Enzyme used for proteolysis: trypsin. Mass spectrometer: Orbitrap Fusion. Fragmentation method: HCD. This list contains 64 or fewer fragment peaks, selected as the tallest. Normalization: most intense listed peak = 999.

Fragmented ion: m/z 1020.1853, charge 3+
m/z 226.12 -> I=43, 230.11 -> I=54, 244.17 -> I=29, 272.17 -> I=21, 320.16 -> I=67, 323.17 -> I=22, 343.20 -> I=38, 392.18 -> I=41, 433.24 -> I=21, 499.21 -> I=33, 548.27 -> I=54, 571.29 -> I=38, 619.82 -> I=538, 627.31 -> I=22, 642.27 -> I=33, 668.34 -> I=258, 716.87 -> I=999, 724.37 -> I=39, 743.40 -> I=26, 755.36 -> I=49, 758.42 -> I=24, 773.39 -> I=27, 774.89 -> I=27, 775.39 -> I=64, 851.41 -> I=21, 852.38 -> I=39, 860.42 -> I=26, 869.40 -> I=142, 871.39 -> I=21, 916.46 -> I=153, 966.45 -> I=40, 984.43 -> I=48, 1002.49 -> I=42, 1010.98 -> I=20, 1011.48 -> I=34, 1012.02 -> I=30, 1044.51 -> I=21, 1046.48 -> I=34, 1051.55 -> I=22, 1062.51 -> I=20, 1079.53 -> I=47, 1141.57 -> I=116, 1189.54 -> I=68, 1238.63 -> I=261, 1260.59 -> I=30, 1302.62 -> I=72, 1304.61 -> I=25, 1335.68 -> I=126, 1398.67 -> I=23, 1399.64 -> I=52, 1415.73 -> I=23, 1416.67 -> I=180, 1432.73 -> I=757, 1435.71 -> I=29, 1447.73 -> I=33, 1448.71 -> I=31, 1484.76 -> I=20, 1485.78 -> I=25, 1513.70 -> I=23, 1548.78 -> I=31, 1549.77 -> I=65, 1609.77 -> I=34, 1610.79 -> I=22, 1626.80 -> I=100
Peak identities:
272.17  y(2)
916.46  y(7)
1141.57  y(9)
571.29  y(9)^2
1238.63  y(10)
619.82  y(10)^2
1335.68  y(11)
668.34  y(11)^2
1432.73  y(12)
716.87  y(12)^2
320.16  b(3)
433.24  b(4)
548.27  b(5)
773.39  b(7)
860.42  b(8)
1046.48  b(10)
1189.54  b(11)
1302.62  b(12)
1416.67  b(13)
1513.70  b(14)
1626.80  b(15)
627.31  b(6)-H2O
1399.64  b(13)-NH3
1609.77  b(15)-NH3
226.12  int(PQ)
323.17  int(PPQ)
392.18  int(YLD)
499.21  int(PQSGE)
642.27  int(PQSGEE(me))
Possible identities:
#1 GVYLDPQSGEE(me)LNPIPPPPQPYQQQPR: moderate
#2 GVYLDPQSGE(me)ELNPIPPPPQPYQQQPR: very weak
Observed mass: 3057.534 Da